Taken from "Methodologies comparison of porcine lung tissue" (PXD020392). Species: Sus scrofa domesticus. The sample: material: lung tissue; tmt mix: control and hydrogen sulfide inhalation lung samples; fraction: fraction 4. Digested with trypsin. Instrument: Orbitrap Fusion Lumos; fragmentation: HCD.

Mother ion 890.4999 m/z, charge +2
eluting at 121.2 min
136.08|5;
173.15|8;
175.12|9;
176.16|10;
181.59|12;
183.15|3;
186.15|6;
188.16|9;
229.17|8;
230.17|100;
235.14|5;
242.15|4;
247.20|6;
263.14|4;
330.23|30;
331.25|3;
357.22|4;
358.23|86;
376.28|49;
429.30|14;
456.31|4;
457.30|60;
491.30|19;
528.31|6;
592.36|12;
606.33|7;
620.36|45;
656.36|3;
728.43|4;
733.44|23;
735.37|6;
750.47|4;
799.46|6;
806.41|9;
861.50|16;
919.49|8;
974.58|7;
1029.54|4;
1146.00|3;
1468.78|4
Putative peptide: (tmt)-QVYIQLAEDDK(tmt)
Probability: 0.99
Modifications: a TMT 6/10/11-plex tag on the N-terminus and a TMT 6/10/11-plex tag on K11
Calculated mass: 1778.9820 Da
Labelled peaks: 136.08 immonium Y | 230.17 cleaved tag | 235.14 int. VY-CO | 242.15 int. IQ | 263.14 int. VY | 330.23 a1 | 358.23 b1 | 376.28 y1 | 429.30 a2 | 457.30 b2 | 491.30 y2 | 592.36 a3 | 606.33 y3 | 620.36 b3 | 733.44 b4 | 735.37 y4 | 806.41 y5 | 861.50 b5 | 919.49 y6 | 974.58 b6 | 1029.54 y7-H2O